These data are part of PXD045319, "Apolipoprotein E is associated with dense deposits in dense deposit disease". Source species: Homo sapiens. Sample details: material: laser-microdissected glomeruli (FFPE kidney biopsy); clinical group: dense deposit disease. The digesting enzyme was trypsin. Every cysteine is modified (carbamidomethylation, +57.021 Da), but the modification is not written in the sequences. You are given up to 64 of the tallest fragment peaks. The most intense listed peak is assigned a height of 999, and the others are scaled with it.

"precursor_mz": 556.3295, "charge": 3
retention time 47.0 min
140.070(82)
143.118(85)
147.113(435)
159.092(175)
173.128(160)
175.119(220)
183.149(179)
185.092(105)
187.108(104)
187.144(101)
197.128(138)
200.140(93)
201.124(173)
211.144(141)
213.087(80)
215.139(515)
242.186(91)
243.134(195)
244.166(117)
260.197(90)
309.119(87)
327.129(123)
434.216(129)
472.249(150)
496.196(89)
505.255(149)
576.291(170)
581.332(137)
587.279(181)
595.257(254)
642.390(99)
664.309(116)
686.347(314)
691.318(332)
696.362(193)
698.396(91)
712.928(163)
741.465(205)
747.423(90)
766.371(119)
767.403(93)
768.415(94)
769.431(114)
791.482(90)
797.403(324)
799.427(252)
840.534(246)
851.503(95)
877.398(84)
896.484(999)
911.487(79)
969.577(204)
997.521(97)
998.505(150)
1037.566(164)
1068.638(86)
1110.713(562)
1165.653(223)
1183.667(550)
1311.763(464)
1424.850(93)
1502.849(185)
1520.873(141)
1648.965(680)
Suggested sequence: ELLKDVEVVRPLEK
Confidence in the match: strong
Mods: none; Elemental formula: C75H131N19O23; Calculated monoisotopic mass: 1665.9665 Da; Mass error: +0.1 ppm; Matched intensity: 32%; Bonds covered: 9 of 13; Source protein: Nestin (NES, P48681); Species: Homo sapiens; Precursor neutral mass: 1665.967 Da; Order not fixed by the main ion series: E1-L2, R10-E13
Explained peaks:
140.070(82) ?
143.118(85) ?
147.113(435) y(1)
159.092(175) ?
173.128(160) ?
175.119(220) ?
183.149(179) ?
185.092(105) ?
187.108(104) ?
187.144(101) ?
197.128(138) ?
200.140(93) ?
201.124(173) ?
211.144(141) ?
213.087(80) ?
215.139(515) a(2)
242.186(91) ?
243.134(195) b(2)
244.166(117) ?
260.197(90) ?
309.119(87) ?
327.129(123) ?
434.216(129) ?
472.249(150) ?
496.196(89) ?
505.255(149) ?
576.291(170) ?
581.332(137) b(5)-H2O
587.279(181) ?
595.257(254) ?
642.390(99) y(5)
664.309(116) ?
686.347(314) ?
691.318(332) ?
696.362(193) ?
698.396(91) b(6)
712.928(163) y(12)²⁺
741.465(205) y(6)
747.423(90) ?
766.371(119) ?
767.403(93) ?
768.415(94) ?
769.431(114) ?
791.482(90) ?
797.403(324) ?
799.427(252) ?
840.534(246) y(7)
851.503(95) ?
877.398(84) ?
896.484(999) ?
911.487(79) ?
969.577(204) y(8)
997.521(97) ?
998.505(150) ?
1037.566(164) ?
1068.638(86) y(9)
1110.713(562) ?
1165.653(223) y(10)-H2O
1183.667(550) y(10)
1311.763(464) y(11)
1424.850(93) y(12)
1502.849(185) b(13)-H2O
1520.873(141) b(13)
1648.965(680) ?
Probable co-eluting peptide: DWHGVPGQVDAAMAGR [z=3] - 175.119 [y(1)] | 434.216 [y(4)] | 496.196 [b(4)] | 505.255 [y(5)] | 576.291 [y(6)] | 691.318 [y(7)] | 877.398 [b(8)]